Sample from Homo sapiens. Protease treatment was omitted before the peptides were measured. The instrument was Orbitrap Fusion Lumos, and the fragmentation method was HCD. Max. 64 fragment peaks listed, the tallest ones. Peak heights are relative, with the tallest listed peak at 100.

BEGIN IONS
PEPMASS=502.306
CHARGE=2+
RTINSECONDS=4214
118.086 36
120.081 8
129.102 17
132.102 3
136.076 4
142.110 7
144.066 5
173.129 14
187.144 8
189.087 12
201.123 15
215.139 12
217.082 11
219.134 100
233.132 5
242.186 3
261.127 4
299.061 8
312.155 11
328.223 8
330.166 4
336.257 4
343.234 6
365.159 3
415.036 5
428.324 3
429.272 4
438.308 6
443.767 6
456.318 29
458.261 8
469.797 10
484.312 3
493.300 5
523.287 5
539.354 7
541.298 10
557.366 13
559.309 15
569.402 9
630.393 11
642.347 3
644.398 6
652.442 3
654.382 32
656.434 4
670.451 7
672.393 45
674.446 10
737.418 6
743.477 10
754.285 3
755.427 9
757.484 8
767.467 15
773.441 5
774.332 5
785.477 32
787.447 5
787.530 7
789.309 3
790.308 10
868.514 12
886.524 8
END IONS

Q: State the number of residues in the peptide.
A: It contains 9 residues.

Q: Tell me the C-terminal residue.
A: Valine (V)

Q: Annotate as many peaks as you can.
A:
118.086 y1
219.134 y2
674.446 y6
787.530 y7
217.082 b2
330.166 b3
458.261 b4
559.309 b5
672.393 b6
785.477 b7
886.524 b8
443.767 b8++
201.123 y2-H2O
656.434 y6-H2O
312.155 b3-H2O
541.298 b5-H2O
654.382 b6-H2O
767.467 b7-H2O
868.514 b8-H2O
189.087 a2
644.398 a6
757.484 a7
493.300 precursor-H2O++
187.144 int. TI-CO
215.139 int. TI
242.186 int. IK
328.223 int. TLI
343.234 int. TIK
429.272 int. TLIT
456.318 int. IKTL

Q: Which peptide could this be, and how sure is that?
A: DTIKTLITV [near certain]

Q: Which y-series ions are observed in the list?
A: y1, y2, y6 and y7.